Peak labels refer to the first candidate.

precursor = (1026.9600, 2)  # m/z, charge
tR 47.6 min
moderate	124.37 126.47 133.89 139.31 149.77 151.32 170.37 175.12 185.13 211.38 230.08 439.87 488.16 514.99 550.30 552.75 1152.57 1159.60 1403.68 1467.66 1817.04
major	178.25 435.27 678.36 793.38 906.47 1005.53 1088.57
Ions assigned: y1+ 175.12; y3+ 435.27; y4+ 550.30; y5+ 678.36; y6+ 793.38; y7+ 906.47; y8+ 1005.53; y9+ 1152.57; b2+ 185.13; y9-CH4SO+ 1088.57; y10-CH4SO+ 1159.60; y12-CH4SO+ 1403.68; int DN 230.08
Plausible peptides:
1. LADNGDDEAM[Oxidation]VIDQDFLR	99%
Mods: oxidation on M10
Formula: C85H133N23O34S
Error: -2.5 ppm
Intensity explained: 63%
Source protein: Lysine--tRNA ligase (lysS, A0A2D3L5L2)
Position in protein: 444-461
Order taken from the database: L1-A2, D3-A9, F16-L17

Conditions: Species: Prevotella intermedia ATCC 25611 = DSM 20706. Experimental condition: strain: ATCC 25611. The peptides come from proteins digested with trypsin. Note that the instrument was Orbitrap Fusion Lumos.